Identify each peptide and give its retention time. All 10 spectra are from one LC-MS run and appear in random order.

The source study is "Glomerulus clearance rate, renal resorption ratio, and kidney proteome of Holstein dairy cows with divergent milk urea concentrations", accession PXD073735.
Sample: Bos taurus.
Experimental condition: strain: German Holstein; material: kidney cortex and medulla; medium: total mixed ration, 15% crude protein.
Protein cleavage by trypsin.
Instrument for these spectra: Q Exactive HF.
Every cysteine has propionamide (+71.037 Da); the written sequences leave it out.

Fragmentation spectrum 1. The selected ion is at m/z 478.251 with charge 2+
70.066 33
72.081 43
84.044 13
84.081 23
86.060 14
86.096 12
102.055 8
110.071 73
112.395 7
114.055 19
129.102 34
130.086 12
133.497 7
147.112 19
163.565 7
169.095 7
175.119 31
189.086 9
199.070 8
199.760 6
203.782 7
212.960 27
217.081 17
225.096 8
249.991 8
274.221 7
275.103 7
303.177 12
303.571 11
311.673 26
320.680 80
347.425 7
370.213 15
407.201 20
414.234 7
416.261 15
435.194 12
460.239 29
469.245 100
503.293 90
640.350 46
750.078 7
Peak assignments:
- 72.081: immonium V
- 84.044: immonium E-H2O
- 86.096: immonium L/I
- 102.055: a1
- 110.071: immonium H
- 175.119: y1
- 189.086: a2
- 199.070: b2-H2O
- 217.081: b2
- 225.096: internal-HS
- 303.177: y2
- 311.673: y5-H2O++
- 320.680: y5++
- 370.213: y6++
- 416.261: y3
- 435.194: b4-H2O
- 469.245: p-H2O++
- 503.293: y4
- 640.350: y5
Ranked matches:
1. ESVHSIQR (high, 99%)
Retention time: 14.6 min

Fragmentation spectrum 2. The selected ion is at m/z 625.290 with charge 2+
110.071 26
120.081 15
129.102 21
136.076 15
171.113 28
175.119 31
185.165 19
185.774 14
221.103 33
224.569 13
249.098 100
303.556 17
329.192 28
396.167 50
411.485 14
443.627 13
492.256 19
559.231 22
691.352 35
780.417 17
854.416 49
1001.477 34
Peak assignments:
- 110.071: immonium H
- 120.081: immonium F
- 136.076: immonium Y
- 175.119: y1
- 221.103: a2
- 249.098: b2
- 329.192: y3
- 396.167: b3
- 492.256: y4
- 559.231: b4
- 691.352: y6
- 854.416: y7
- 1001.477: y8
Ranked matches:
1. [Gln->pyro-Glu]-QHFYAQYPGR (high, 99%)
Retention time: 45.5 min

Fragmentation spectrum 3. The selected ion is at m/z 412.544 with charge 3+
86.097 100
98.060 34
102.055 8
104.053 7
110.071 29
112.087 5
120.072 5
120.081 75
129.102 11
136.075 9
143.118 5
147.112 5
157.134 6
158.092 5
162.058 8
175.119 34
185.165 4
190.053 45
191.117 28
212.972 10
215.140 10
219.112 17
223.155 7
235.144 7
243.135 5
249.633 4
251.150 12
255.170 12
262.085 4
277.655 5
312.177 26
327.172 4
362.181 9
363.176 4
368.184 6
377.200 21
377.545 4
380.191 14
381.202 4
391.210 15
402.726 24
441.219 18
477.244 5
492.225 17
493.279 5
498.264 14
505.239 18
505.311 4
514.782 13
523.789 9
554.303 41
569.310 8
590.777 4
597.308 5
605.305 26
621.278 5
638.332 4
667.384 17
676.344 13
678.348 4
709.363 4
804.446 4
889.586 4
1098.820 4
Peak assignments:
- 86.097: immonium L/I
- 102.055: immonium E
- 104.053: immonium M
- 110.071: immonium H
- 112.087: immonium R-NH3
- 158.092: y1-NH3
- 162.058: a1
- 175.119: y1
- 190.053: b1
- 215.140: internal-EL-CO
- 223.155: internal-LH-CO
- 243.135: internal-EL
- 251.150: internal-LH
- 277.655: y4++
- 312.177: y2
- 362.181: internal-ELH-H2O
- 380.191: internal-ELH
- 391.210: p-CH4SO+++
- 402.726: y6++
- 441.219: y3
- 493.279: internal-ELHI
- 505.239: b4-CH4SO
- 514.782: y8-H2O++
- 523.789: y8++
- 554.303: y4
- 667.384: y5
- 804.446: y6
Ranked matches:
1. [Acetyl]-M[Oxidation]ELHILEHR (high, 99%)
Retention time: 53.3 min

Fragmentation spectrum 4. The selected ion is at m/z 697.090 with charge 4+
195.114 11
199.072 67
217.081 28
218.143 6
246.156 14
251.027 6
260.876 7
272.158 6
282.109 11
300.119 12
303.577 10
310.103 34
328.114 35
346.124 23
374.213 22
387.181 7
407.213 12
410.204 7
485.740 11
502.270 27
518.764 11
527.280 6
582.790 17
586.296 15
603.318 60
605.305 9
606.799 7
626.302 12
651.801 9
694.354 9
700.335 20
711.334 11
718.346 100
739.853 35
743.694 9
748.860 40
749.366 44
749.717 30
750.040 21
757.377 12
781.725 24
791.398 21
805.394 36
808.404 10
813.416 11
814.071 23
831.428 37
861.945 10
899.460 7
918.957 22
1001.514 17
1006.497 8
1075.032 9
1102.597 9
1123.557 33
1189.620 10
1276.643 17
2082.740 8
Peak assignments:
- 195.114: internal-PP
- 199.072: b2-H2O
- 217.081: b2
- 246.156: y2
- 272.158: internal-TGL
- 328.114: b3-H2O
- 346.124: b3
- 374.213: y3
- 407.213: y7-H2O++
- 410.204: internal-PPSQ
- 502.270: y4
- 586.296: y5-NH3
- 603.318: y5
- 700.335: y6-H2O
- 718.346: y6
- 749.366: y21+++
- 781.725: y22+++
- 813.416: y7-H2O
- 814.071: y23+++
- 831.428: y7
- 918.957: y17++
- 1075.032: y20++
- 1123.557: y21++
- 1189.620: y11
- 1276.643: y12
Ranked matches:
1. [Acetyl]-SSEPPPPSQPPTHQSSTGLLDTQQAR (high, 99%)
Retention time: 47.8 min

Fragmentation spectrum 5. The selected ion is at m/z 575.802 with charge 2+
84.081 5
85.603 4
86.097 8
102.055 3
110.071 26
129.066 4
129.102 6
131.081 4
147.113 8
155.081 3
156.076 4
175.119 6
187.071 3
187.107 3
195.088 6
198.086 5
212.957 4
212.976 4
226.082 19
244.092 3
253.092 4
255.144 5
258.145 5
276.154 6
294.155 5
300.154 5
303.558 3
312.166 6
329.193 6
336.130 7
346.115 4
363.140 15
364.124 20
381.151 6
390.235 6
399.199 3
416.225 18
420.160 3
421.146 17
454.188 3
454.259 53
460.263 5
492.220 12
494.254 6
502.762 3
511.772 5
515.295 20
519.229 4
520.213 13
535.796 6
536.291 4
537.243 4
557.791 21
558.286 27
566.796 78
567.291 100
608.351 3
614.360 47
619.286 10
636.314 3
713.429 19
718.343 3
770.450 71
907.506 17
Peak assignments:
- 110.071: immonium H
- 155.081: internal-GP
- 175.119: y1
- 187.107: internal-VS
- 195.088: internal-HG
- 226.082: b2-H2O
- 244.092: b2
- 253.092: internal-DH
- 255.144: y2-NH3
- 294.155: internal-HGV
- 312.166: y3-NH3
- 329.193: y3
- 363.140: b3-H2O
- 364.124: b3-NH3
- 381.151: b3
- 399.199: y4-NH3
- 416.225: y4
- 420.160: b4-H2O
- 421.146: b4-NH3
- 454.259: y9++
- 502.762: y10-H2O++
- 511.772: y10++
- 515.295: y5
- 519.229: b5-H2O
- 520.213: b5-NH3
- 537.243: b5
- 566.796: p-H2O++
- 567.291: p-NH3++
- 614.360: y6
- 619.286: b6-NH3
- 636.314: b6
- 713.429: y7
- 770.450: y8
- 907.506: y9
Ranked matches:
1. QDHGVVVSGPR (high, 99%)
Retention time: 24.6 min

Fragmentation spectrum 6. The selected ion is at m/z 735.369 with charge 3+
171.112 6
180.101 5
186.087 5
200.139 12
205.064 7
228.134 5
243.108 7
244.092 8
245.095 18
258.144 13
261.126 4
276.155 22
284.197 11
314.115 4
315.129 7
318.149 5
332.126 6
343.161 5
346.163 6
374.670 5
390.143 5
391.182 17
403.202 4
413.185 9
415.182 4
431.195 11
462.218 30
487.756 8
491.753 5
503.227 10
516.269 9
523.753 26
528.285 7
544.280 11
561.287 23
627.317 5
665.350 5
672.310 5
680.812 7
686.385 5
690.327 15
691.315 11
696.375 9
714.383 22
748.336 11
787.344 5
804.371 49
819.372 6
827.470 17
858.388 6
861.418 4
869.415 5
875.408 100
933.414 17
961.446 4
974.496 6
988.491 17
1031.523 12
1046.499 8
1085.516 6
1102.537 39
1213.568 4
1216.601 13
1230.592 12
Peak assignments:
- 171.112: b2
- 186.087: internal-AN
- 200.139: internal-NI-CO
- 205.064: internal-M[Oxidation]G
- 228.134: internal-NI
- 243.108: internal-GAN
- 244.092: internal-NE
- 245.095: internal-PM[Oxidation]
- 258.144: y2-H2O
- 261.126: internal-LM[Oxidation]
- 276.155: y2
- 284.197: b3
- 314.115: internal-PM[Oxidation]S-H2O
- 315.129: internal-ANE
- 318.149: internal-LM[Oxidation]G
- 332.126: internal-PM[Oxidation]S
- 343.161: internal-NEV
- 390.143: internal-M[Oxidation]GAN
- 391.182: y3
- 415.182: internal-EVAD
- 431.195: internal-PM[Oxidation]SV
- 462.218: y4
- 528.285: b5
- 544.280: internal-PM[Oxidation]SVL
- 561.287: y5
- 686.385: a7
- 690.327: y6
- 691.315: internal-PM[Oxidation]SVLM[Oxidation]
- 696.375: b7-H2O
- 714.383: b7
- 787.344: y7-NH3
- 804.371: y7
- 827.470: b8
- 858.388: y8-NH3
- 875.408: y8
- 974.496: b9
- 988.491: y9
- 1031.523: b10
- 1085.516: y10-NH3
- 1102.537: y10
- 1213.568: y12-NH3
- 1216.601: b12
- 1230.592: y12
Ranked matches:
1. LGIPM[Oxidation]SVLM[Oxidation]GANIANEVADEK (high, 99%)
Retention time: 80.7 min

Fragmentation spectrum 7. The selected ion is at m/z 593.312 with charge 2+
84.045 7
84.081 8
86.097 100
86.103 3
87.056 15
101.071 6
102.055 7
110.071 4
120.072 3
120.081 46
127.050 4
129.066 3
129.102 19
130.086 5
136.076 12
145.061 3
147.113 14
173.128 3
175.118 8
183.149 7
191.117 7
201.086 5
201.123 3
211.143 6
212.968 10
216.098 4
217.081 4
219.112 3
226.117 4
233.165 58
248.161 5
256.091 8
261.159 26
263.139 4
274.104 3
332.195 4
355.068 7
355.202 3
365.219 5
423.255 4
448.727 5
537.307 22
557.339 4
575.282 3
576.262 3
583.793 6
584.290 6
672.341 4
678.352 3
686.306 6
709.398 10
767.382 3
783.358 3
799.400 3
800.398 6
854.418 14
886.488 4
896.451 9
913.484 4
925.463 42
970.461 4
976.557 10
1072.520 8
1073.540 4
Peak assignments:
- 84.045: immonium E-H2O
- 84.081: immonium K-NH3
- 86.097: immonium L/I
- 87.056: immonium N
- 102.055: immonium E
- 120.081: immonium F
- 129.102: y1-H2O
- 130.086: y1-NH3
- 136.076: immonium Y
- 147.113: y1
- 191.117: internal-FA-CO
- 219.112: internal-FA
- 233.165: a2
- 261.159: b2
- 332.195: b3
- 423.255: y3
- 537.307: y4
- 767.382: y6
- 854.418: y7
- 925.463: y8
- 1072.520: y9
Ranked matches:
1. IFASTENYLK (high, 99%)
Retention time: 53.6 min

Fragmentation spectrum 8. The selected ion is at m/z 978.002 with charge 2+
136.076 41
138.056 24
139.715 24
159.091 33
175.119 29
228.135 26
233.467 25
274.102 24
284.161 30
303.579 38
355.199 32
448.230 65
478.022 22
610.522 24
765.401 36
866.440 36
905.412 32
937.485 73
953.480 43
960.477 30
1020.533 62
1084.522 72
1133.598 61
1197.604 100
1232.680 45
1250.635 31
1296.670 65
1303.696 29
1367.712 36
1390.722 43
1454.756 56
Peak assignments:
- 159.091: immonium W
- 175.119: y1
- 284.161: b3-H2O
- 355.199: b4-H2O
- 448.230: y3
- 765.401: y6
- 866.440: y7
- 937.485: y8
- 1084.522: y9
- 1197.604: y10
- 1232.680: y11-CH4SO
- 1296.670: y11
- 1367.712: y12
- 1454.756: y13
Ranked matches:
1. LSTAQSAVLM[Oxidation]ATGFIWSR (high, 99%)
Retention time: 85.9 min

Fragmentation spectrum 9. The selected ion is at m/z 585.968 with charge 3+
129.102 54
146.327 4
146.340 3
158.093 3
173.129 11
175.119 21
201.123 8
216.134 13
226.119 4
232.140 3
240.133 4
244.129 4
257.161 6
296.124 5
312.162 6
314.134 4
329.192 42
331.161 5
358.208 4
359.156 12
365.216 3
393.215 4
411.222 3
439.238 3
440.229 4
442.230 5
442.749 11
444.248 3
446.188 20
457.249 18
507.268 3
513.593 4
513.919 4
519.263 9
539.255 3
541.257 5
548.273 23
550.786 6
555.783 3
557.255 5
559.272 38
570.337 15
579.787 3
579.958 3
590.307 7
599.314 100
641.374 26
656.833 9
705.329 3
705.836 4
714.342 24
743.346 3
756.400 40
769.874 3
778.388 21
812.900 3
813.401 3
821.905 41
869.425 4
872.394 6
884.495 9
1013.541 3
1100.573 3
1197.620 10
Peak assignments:
- 158.093: y1-NH3
- 173.129: a2
- 175.119: y1
- 201.123: b2
- 216.134: internal-SK
- 226.119: internal-QP
- 232.140: y2
- 244.129: internal-KD
- 296.124: internal-PSE-H2O
- 312.162: y3-NH3
- 314.134: internal-PSE
- 329.192: y3
- 331.161: internal-SKD
- 359.156: internal-KDD
- 439.238: y4-H2O
- 440.229: y4-NH3
- 442.230: internal-PSEK
- 442.749: y8++
- 444.248: b4
- 446.188: internal-SKDD
- 457.249: y4
- 507.268: y9++
- 519.263: y14+++
- 541.257: b5-H2O
- 548.273: y15+++
- 550.786: y10++
- 557.255: internal-PSEKD
- 559.272: b5
- 570.337: y5
- 579.958: p-H2O+++
- 590.307: y11-H2O++
- 599.314: y11++
- 641.374: y6
- 656.833: y12++
- 705.329: y13-H2O++
- 705.836: b13-NH3++
- 743.346: b7
- 756.400: y7
- 769.874: y14-NH3++
- 778.388: y14++
- 812.900: y15-H2O++
- 813.401: y15-NH3++
- 821.905: y15++
- 872.394: b8
- 884.495: y8
- 1013.541: y9
- 1100.573: y10
- 1197.620: y11
Ranked matches:
1. ISKDDPSEKDALQPGR (high, 99%)
Retention time: 26.2 min

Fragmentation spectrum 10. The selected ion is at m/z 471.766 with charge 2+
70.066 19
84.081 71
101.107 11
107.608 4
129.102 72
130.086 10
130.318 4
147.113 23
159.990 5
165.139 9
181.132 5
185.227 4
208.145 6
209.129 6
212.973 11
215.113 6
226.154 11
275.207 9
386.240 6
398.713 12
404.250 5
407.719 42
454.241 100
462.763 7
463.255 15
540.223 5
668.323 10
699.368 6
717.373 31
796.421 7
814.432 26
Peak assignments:
- 70.066: immonium P
- 84.081: immonium K-NH3
- 101.107: a1
- 129.102: y1-H2O
- 130.086: y1-NH3
- 147.113: y1
- 208.145: b2-H2O
- 209.129: b2-NH3
- 226.154: b2
- 275.207: y2
- 386.240: y3-H2O
- 398.713: b7++
- 404.250: y3
- 407.719: y7++
- 462.763: p-H2O++
- 463.255: p-NH3++
- 668.323: b6
- 699.368: y6-H2O
- 717.373: y6
- 796.421: b7
- 814.432: y7
Ranked matches:
1. KPPTDEKK (high, 99%)
Retention time: 4.4 min